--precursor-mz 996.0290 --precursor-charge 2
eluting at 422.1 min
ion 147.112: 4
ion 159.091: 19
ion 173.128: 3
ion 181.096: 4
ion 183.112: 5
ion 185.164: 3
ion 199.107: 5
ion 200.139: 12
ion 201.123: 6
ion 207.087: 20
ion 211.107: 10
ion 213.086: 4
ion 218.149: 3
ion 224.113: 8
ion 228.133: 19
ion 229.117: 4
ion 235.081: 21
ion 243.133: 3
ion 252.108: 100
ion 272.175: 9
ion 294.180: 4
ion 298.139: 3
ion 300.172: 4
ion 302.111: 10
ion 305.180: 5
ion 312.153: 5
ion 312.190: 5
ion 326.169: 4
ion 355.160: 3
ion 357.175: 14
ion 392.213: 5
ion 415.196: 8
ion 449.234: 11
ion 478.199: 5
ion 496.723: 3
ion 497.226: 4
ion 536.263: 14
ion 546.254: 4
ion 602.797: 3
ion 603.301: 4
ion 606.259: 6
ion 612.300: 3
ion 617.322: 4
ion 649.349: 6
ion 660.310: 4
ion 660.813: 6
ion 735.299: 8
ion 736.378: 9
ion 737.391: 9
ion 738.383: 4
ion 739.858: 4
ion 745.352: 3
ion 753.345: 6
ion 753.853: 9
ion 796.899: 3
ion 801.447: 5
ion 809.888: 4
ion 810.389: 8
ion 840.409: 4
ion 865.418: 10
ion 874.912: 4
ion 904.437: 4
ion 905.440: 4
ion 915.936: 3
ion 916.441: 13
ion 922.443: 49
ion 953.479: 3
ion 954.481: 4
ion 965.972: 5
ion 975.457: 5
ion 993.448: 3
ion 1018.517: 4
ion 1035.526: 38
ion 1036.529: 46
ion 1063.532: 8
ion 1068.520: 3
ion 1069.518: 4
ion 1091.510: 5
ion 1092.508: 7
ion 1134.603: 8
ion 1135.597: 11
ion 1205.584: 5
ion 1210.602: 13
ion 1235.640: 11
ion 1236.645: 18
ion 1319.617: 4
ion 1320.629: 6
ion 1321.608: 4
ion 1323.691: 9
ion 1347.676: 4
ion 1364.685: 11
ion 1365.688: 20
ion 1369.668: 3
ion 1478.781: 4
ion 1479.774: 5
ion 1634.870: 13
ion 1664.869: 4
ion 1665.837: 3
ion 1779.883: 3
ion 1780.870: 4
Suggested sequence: NLEPTILFFDALNQLDK
Match probability: 0.90
Formula: C92H143N21O28
Calculated mass: 1990.0411 Da
Error: +1.2 ppm
Bonds covered: 8 of 16
Neutral mass: 1990.043 Da
Order taken from the database: N1-L2, P4-I6, F9-D10, A11-L12, N13-D16
Interpreted peaks: y1 = 147.11, a2 = 200.14, b2-NH3 = 211.11, b2 = 228.13, b3 = 357.18, y5 = 617.32, y7 = 801.45, y9 = 1063.53, y10 = 1210.60, y11 = 1323.69, y14 = 1634.87
Further peaks fit a co-eluting peptide: HNPEQEKEVLDWIETVIGESLSGSSAK, 3+, precursor 994.83. Ions: y2 = 218.15, b2 = 252.11, y3 = 305.18, y4 = 392.21, y5 = 449.23, b4 = 478.20, y6 = 536.26, b5 = 606.26, y7 = 649.35, b6 = 735.30, y8 = 736.38, y9 = 865.42, y10 = 922.44, y11 = 1035.53, b9 = 1091.51, y13 = 1235.64, b11 = 1319.62, y14 = 1364.69

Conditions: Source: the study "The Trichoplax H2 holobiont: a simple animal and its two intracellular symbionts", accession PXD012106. The sample comes from Trichoplax sp. H2. Sample conditions: material: whole animals. Digestion was done with trypsin. Which instrument and fragmentation? Q Exactive and HCD.